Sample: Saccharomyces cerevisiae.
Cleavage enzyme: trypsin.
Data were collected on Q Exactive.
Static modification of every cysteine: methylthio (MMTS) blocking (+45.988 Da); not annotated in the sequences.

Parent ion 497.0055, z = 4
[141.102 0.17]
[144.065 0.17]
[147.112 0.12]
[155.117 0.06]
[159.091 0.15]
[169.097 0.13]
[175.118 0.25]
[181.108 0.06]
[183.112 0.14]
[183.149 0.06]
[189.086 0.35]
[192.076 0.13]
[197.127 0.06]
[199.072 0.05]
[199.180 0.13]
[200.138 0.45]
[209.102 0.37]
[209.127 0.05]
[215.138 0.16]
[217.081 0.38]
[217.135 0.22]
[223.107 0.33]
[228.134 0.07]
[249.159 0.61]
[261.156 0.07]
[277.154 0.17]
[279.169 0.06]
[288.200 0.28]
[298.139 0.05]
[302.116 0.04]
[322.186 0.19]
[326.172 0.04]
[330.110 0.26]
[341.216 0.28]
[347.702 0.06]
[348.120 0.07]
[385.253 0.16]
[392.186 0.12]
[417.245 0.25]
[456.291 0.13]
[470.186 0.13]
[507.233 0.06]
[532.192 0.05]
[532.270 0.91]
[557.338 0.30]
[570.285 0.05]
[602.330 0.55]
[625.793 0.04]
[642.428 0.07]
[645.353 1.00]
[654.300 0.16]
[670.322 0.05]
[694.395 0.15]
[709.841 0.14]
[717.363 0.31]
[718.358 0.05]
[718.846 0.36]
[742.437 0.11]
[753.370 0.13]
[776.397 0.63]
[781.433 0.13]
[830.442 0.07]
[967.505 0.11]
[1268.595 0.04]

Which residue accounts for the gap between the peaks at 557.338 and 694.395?
Measured gap 137.057 versus residue mass 137.059: a match to histidine (H).

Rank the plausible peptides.
NLIAHPAEGDWSHTAPLR
Confidence in the match: secure, 99%

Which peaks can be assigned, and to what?
  159.091 immonium W
  175.118 y1
  200.138 a2
  228.134 b2
  279.169 y5^2
  288.200 y2
  298.139 int PAE
  322.186 int IAH
  341.216 b3
  347.702 y6^2
  385.253 y3
  456.291 y4
  470.186 int PAEGD
  557.338 y5
  570.285 y10^2
  625.793 y11-18^2
  670.322 y12^2
  694.395 y6
  709.841 y13-18^2
  718.846 y13^2
  781.433 y7
  967.505 y8
  1268.595 y11

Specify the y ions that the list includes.
y1, y2, y3, y4, y5, y6, y7, y8, y10, y11, y12 and y13.

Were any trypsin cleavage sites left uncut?
It has none.